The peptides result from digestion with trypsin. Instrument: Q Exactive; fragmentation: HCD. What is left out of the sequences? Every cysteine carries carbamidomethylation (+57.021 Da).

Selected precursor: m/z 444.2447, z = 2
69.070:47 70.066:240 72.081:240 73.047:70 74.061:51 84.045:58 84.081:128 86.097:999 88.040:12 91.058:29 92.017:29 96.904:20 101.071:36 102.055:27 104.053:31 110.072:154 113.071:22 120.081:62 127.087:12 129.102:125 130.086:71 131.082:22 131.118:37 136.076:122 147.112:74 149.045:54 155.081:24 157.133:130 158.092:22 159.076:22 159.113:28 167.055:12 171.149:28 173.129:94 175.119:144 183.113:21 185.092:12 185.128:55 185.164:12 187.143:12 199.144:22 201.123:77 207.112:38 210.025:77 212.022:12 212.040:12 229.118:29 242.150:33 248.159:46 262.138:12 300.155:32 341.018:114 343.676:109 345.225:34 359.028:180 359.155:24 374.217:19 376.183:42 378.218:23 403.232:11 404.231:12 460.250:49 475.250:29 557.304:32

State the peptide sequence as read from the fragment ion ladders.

The precursor ion (m/z 444.2447, charge 2+) has a neutral mass of 886.475 Da.

y ions, from the C-terminus, starting at water plus a proton (19.018):
y1 147.112: +128.094 = K
y2 262.138: +115.026 = D
y3 376.183: +114.045 = N
y4 475.250: +99.067 = V
Last y -> MH+ (whole peptide): 412.23 = a stretch that the mass alone does not identify

b fragments, read from the N-terminus, starting with one proton (1.007):
b2 185.128: +184.121 = a gap that may be A + L/I (this step gives no order)
b3 300.155: +115.027 = D

From b 300.155, y 475.250 and the neutral mass: 113.08 = L/I

These steps get as far as {184.121}DLVNDK, leaving the gaps open. I and L are not distinguished.

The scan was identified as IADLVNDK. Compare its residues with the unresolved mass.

184.121 = IA (calculated 184.121)
The peptide's calculated mass is 886.476 Da.

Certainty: secure, 99%
Fragment annotation: immonium V = 72.081 | immonium K-NH3 = 84.081 | immonium L/I = 86.097 | immonium D = 88.040 | y1-H2O = 129.102 | y1-NH3 = 130.086 | y1 = 147.112 | a2 = 157.133 | b2 = 185.128 | internal-DL-CO = 201.123 | internal-DL = 229.118 | y2 = 262.138 | b3 = 300.155 | y3-NH3 = 359.155 | y3 = 376.183 | y4 = 475.250